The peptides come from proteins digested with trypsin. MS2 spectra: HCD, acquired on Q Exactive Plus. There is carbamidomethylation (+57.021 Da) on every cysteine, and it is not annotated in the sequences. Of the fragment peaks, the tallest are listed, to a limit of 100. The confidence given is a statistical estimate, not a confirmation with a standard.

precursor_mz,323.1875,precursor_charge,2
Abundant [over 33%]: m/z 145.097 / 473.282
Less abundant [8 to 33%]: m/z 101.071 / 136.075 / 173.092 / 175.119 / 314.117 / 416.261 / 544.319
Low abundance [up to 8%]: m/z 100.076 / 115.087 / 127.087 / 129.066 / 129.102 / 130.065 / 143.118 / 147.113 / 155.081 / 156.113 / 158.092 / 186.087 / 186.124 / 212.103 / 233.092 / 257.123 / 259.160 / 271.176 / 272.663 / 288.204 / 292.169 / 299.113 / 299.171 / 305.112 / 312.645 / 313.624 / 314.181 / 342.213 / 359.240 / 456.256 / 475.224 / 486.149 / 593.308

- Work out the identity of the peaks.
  {"175.119": "y1", "288.204": "y2", "359.240": "y3", "416.261": "y4", "473.282": "y5", "544.319": "y6", "272.663": "y6(2+)", "173.092": "b2", "158.092": "y1-17", "271.176": "y2-17", "342.213": "y3-17", "456.256": "y5-17", "155.081": "b2-18", "212.103": "b3-18", "145.097": "a2", "314.181": "prec-18(2+)", "101.071": "AG-28 internal", "129.066": "AG internal", "186.087": "AGG internal", "257.123": "AGGA internal", "299.171": "GGAI internal"}

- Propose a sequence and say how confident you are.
    TAGGAIR (99%)

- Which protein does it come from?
  Uncharacterized protein (AXG93_3818s1330, A0A176VJM2), residues 241 to 247 (not unique: other genes encoding it, 1).

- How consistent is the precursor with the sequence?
  Computed m/z 323.1876, giving -0.2 ppm error.

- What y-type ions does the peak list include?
  y1, y2, y3, y4, y5 and y6.

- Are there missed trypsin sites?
  There are none.